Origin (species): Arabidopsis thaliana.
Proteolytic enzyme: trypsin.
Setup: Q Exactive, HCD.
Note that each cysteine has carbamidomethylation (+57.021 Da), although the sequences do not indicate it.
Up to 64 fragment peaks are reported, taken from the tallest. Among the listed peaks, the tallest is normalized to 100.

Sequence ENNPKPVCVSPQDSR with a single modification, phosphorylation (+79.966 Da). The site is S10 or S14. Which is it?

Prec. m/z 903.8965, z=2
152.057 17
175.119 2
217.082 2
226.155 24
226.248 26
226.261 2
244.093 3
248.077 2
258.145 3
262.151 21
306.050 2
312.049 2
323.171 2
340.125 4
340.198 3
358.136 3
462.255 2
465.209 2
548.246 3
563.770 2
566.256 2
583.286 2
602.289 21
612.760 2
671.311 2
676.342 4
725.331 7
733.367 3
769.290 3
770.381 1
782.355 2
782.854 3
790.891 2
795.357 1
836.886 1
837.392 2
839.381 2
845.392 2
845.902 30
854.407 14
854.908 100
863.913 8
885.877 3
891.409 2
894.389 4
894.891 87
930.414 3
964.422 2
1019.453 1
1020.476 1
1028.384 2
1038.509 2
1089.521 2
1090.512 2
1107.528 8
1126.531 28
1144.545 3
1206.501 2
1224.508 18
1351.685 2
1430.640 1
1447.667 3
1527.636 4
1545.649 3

The site turns out to be S10: ENNPKPVCVS[+79.9663]PQDSR. It is S10, and not S14, that fits y2 at 262.151, y5 at 602.289 and b13 at 1545.649.

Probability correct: 99%
Peak identities:
y1: 175.119
int(PK): 226.155
b2: 244.093
y2: 262.151
b3-H2O: 340.125
int(NPK): 340.198
b3: 358.136
y10-H3PO4++: 563.770
b5-NH3: 566.256
b5: 583.286
y5: 602.289
y10++: 612.760
y6-H3PO4: 671.311
y12-H3PO4++: 676.342
y12++: 725.331
y13-H3PO4++: 733.367
y6: 769.290
y7-H3PO4: 770.381
y13++: 782.355
y13++ M+1: 782.854
y14++: 839.381
prec-H3PO4++: 854.908
prec-H2O++: 894.891
y8-H3PO4: 930.414
y8: 1028.384
b9: 1038.509
b10-H3PO4: 1107.528
y10-H3PO4: 1126.531
y10-H2O: 1206.501
y10: 1224.508
y12-H3PO4: 1351.685
b13-H3PO4: 1447.667
b13-H2O: 1527.636
b13: 1545.649